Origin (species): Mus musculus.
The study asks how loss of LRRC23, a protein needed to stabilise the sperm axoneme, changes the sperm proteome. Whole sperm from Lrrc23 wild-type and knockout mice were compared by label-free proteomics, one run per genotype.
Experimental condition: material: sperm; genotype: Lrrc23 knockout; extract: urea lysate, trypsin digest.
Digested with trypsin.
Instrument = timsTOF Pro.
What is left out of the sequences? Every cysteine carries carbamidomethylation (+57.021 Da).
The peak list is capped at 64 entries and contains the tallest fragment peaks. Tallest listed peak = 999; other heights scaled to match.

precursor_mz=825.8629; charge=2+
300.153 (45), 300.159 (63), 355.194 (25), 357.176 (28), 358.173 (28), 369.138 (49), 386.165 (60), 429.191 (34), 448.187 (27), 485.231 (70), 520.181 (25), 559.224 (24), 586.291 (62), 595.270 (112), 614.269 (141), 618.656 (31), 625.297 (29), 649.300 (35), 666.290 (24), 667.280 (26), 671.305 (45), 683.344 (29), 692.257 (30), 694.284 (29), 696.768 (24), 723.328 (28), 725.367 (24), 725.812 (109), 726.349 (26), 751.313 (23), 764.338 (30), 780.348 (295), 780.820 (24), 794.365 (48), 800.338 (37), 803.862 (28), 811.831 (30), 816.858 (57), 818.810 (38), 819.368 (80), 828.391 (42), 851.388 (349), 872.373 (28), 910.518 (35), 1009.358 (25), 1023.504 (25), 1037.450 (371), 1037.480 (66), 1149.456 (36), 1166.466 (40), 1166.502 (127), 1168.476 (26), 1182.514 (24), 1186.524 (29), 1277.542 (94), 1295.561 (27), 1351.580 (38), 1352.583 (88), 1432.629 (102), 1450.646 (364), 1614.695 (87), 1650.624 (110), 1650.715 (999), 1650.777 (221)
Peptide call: AEVGQEGEAGQFDGEK (confidence 99%)
PTMs: none | Formula: C68H103N19O29 | Explained intensity: 67% | Bonds covered: 10 of 15 | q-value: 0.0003 | Protein: A-kinase anchor protein 12 (Akap12, Q9WTQ5) | Location: 1227-1242 | Species: Mus musculus | Observed mass: 1649.711 Da | Stretches of unproven order: A1-E2, F12-K16
Ion assignments:
300.153 45 b3
300.159 63 ?
355.194 25 ?
357.176 28 b4
358.173 28 ?
369.138 49 ?
386.165 60 internal EAGQ
429.191 34 ?
448.187 27 ?
485.231 70 b5
520.181 25 ?
559.224 24 ?
586.291 62 ?
595.270 112 y5
614.269 141 b6
618.656 31 ?
625.297 29 ?
649.300 35 ?
666.290 24 ?
667.280 26 y13-H2O++
671.305 45 b7
683.344 29 ?
692.257 30 ?
694.284 29 ?
696.768 24 ?
723.328 28 y6
725.367 24 ?
725.812 109 y14++
726.349 26 ?
751.313 23 ?
764.338 30 ?
780.348 295 y7
780.820 24 ?
794.365 48 ?
800.338 37 b8
803.862 28 ?
811.831 30 ?
816.858 57 precursor-H2O++
818.810 38 ?
819.368 80 ?
828.391 42 ?
851.388 349 y8
872.373 28 ?
910.518 35 ?
1009.358 25 ?
1023.504 25 ?
1037.450 371 y10
1037.480 66 ?
1149.456 36 y11-NH3
1166.466 40 ?
1166.502 127 y11
1168.476 26 ?
1182.514 24 ?
1186.524 29 b12-NH3
1277.542 94 y12-NH3
1295.561 27 ?
1351.580 38 y13
1352.583 88 ?
1432.629 102 y14-H2O
1450.646 364 y14
1614.695 87 ?
1650.624 110 ?
1650.715 999 precursor
1650.777 221 ?